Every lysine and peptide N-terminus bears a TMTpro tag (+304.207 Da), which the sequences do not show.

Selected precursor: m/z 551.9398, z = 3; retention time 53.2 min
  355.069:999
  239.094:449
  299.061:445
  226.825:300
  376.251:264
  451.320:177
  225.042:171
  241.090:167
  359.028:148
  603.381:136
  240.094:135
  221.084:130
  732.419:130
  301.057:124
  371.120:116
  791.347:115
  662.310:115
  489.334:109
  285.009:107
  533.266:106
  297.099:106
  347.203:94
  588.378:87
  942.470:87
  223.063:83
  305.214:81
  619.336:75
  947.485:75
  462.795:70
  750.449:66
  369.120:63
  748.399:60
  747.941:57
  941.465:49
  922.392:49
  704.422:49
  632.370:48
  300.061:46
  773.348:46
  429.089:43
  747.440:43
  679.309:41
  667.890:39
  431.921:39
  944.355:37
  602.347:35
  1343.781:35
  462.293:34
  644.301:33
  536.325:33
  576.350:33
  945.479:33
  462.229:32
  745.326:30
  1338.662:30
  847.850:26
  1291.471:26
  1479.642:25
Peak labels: 347.203 [y3]; 462.229 [y4]; 533.266 [y5]; 662.310 [y6]; 791.347 [y7]; 922.392 [y8]; 376.251 [b1]; 489.334 [b2]; 603.381 [b3]; 732.419 [b4]; 644.301 [y6-H2O]; 773.348 [y7-H2O]; 704.422 [a4]; 305.214 [whole tag]
Top candidate: ALNEMEEADTAR (0.99)
Chemical formula: C61[13C]7H113N17[15N]2O26S
Theoretical neutral mass: 1652.8000 Da
Mass error: -1.5 ppm
Bonds covered: 9 of 11
Protein match: Putative soluble lytic transglycosylase (mltE, Q6MNV6)
Organism: Bdellovibrio bacteriovorus

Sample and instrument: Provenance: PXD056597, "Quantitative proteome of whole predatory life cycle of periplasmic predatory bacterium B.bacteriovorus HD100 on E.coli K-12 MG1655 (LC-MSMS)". Sample species: Bdellovibrio bacteriovorus HD100. Sample conditions: strain: HD100 and K-12 MG1655; material: cell pellet; genotype: wild type; medium: Ca/HEPES buffer. Enzyme: trypsin. Mass spectrometer: Orbitrap Fusion Lumos.